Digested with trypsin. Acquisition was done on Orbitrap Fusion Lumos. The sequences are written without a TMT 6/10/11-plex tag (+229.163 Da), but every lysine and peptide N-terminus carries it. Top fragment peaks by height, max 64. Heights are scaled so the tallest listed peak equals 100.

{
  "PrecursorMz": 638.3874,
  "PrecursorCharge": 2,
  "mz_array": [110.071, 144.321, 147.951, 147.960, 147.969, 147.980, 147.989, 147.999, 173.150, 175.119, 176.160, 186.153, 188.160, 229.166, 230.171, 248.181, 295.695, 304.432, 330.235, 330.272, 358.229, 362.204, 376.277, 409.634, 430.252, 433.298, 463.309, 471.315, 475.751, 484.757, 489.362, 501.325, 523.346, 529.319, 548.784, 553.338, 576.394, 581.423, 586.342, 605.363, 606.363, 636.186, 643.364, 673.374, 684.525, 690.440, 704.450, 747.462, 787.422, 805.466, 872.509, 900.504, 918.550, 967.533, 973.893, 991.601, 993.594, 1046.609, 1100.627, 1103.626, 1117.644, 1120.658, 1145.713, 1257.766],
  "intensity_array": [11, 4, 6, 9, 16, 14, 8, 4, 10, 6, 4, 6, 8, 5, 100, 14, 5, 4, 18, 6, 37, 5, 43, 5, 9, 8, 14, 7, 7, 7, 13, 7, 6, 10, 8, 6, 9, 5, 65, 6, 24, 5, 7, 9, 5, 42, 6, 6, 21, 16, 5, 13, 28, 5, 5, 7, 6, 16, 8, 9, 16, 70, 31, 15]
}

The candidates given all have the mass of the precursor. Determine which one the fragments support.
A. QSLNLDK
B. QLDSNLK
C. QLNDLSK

B fits best.

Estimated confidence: 99%
Peaks accounted for:
  376.277 y1
  489.362 y2
  690.440 y4
  805.466 y5
  918.550 y6
  358.229 b1
  471.315 b2
  586.342 b3
  673.374 b4
  787.422 b5
  900.504 b6
  330.235 a1
  872.509 a6
  230.171 intact tag